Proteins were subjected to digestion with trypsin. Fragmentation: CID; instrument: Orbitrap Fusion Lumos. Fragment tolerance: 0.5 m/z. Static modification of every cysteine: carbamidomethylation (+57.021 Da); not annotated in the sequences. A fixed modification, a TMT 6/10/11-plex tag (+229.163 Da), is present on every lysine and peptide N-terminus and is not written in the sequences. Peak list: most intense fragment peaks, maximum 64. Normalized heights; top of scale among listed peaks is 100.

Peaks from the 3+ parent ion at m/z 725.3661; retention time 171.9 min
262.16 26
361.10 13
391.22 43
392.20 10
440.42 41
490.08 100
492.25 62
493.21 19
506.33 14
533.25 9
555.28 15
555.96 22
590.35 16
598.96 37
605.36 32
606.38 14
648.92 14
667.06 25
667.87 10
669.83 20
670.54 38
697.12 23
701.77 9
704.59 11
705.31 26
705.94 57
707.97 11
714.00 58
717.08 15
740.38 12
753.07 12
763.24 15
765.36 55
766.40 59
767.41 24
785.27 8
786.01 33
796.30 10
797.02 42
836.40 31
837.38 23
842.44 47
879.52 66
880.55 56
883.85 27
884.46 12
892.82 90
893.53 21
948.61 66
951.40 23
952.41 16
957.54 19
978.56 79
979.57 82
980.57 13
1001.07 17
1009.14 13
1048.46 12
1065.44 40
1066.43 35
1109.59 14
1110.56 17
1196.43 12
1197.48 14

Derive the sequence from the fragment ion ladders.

From precursor m/z 725.3661 and charge 3+, the neutral mass comes to 2173.076 Da.

Stepping through the y ions from the C-terminus, beginning from water plus a proton (19.018):
y2 262.16: +243.14 = maybe D + Q, or E + N, or G + W, or R + S; order not shown
y3 391.22: +129.06 = E
y4 492.25: +101.03 = T
y5 605.36: +113.11 = L/I
y6 765.36: +160.00 = C(+57.02)
y7 836.40: +71.04 = A
y8 951.40: +115.00 = D
y9 1065.44: +114.04 = N
y10 1196.43: +130.99 = M
The gap from the last y ion to the whole peptide (MH+) is 977.65, which corresponds to an unassigned stretch

In the b series, reading runs from the N-terminus and begins at a proton (1.007):
b2 506.33: +505.32 = maybe E + F, or E + M(+15.99), or L/I + Y, after taking off the terminal +229.16; order not shown
b4 766.40: +260.07 = maybe E + M, or F + L/I, or L/I + M(+15.99), or P + Y; order not shown
b5 879.52: +113.12 = L/I
b6 978.56: +99.04 = V
b7 1109.59: +131.03 = M

Result: <gap 505.32><gap 260.07>LVMNDACLTE<gap 243.14>, incomplete where a mass is shown. Mass does not tell L from I, so L stands for either.

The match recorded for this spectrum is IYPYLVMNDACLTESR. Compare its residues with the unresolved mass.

505.32 Da is [+229.1629]-IY, whose residues add up to 505.310.
260.07 Da is PY, whose residues add up to 260.116.
243.14 Da is SR, whose residues add up to 243.133.
The whole peptide comes to 2173.075 Da, against 2173.076 measured.

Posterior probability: 0.99
Annotation: 892.82: b13^2 | 978.56: b6 | 879.52: b5 | 492.25: y4 | 766.40: b4 | 765.36: y6 | 391.22: y3 | 1065.44: y9 | 598.96: y10^2 | 605.36: y5 | 836.40: y7 | 705.31: b10^2 or y12^2 | 262.16: y2 | 767.41: b4+i | 951.40: y8 | 669.83: b9^2 | 493.21: y4+i | 952.41: y8+i | 1109.59: b7 | 606.38: y5+i | 506.33: b2 | 1048.46: y9-NH3 | 1196.43: y10 | 392.20: y3+i | 533.25: y9^2 | 785.27: b11^2